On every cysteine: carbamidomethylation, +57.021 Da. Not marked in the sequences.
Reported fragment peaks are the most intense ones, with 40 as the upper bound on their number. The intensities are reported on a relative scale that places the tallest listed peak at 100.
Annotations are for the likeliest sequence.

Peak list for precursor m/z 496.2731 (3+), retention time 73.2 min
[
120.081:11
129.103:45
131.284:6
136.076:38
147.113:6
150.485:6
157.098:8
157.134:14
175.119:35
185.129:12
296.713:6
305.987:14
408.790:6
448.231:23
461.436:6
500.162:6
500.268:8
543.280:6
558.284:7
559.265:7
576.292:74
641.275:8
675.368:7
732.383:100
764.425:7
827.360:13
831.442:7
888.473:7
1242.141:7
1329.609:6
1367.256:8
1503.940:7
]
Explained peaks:
- 175.119: y1
- 448.231: y3
- 576.292: y4
- 675.368: y5
- 732.383: y6
- 888.473: y8
- 185.129: b2
- 500.268: b5
- 558.284: y4-18
- 559.265: y4-17
- 543.280: y10-17^2
- 157.134: a2
- 129.103: int. VG-28
- 157.098: int. VG
Best hit: LAISDVGVGVQCLR [0.99]
Mods: only the fixed ones; Chemical formula: C63H111N19O20S; Backbone bonds with an ion: 8 of 13; Source protein: Methenyltetrahydrofolate cyclohydrolase (5,10-methenyltetrahydrofolate 5-hydrolase) (fchA, Q189R9); Species: Clostridioides difficile; Residues the ladder does not order: L1-A2, I3-D5, G7-V8, C12-L13

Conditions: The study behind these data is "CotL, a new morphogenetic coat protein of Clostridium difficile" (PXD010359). Derived from Clostridioides difficile 630. Experimental condition: strain: 630; material: spores; extract: total spore proteins, urea 8 M. Digestion enzyme: trypsin. Data were collected with HCD fragmentation on Q Exactive HF.